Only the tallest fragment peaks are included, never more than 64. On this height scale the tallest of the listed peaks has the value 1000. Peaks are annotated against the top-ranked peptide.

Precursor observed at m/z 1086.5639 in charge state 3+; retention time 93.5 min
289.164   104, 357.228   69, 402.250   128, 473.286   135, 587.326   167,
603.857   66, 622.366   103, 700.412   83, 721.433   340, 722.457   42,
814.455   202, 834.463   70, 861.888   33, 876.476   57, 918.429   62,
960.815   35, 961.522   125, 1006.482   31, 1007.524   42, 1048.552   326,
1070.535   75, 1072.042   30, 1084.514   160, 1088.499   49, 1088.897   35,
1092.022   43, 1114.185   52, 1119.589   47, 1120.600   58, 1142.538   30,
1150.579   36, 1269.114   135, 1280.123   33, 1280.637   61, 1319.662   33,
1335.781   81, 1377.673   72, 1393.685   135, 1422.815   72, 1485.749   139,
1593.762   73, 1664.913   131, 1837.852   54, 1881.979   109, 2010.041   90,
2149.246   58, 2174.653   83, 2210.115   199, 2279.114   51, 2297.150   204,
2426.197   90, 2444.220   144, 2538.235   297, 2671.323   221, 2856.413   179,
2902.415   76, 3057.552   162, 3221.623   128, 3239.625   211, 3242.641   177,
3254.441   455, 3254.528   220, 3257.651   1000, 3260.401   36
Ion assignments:
289.16 → y2
402.25 → y3
473.29 → y4
587.33 → y5
700.41 → y6
814.46 → y7
961.52 → y8
1048.55 → y9
1119.59 → y10
1377.67 → y12
1593.76 → y14
918.43 → y17++
1092.02 → y20++
1142.54 → y21++
1269.11 → y24++
357.23 → b3
622.37 → b6
721.43 → b7
1335.78 → b13
1422.82 → b14
1664.91 → b17
876.48 → b18++
2010.04 → b20
2210.12 → b22
2297.15 → b23
2444.22 → b24
2671.32 → b26
2856.41 → b28
1393.69 → y27-H2O++
2279.11 → b23-H2O
2426.20 → b24-H2O
3257.65 → precursor
1120.60 → y10 iso1
Best match: RTVPPAVPGVTFLSGGQSEEEASFNLNAINR
Confidence: 99%
Mods: none
Formula: C142H225N41O47
Theoretical neutral mass: 3256.6477 Da
Share of listed intensity explained: 62%
Backbone bonds with an ion: 20 of 30
Protein: Fructose-bisphosphate aldolase C (ALDOC, P09972)
Neutral mass: 3256.670 Da

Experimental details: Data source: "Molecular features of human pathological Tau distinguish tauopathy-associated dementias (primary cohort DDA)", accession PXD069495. The sample was obtained from Homo sapiens. Recorded for this sample: material: cerebral cortex; clinical group: Alzheimer disease; extract: sarkosyl-insoluble fraction. The peptides result from digestion with trypsin. Instrument | timsTOF Pro.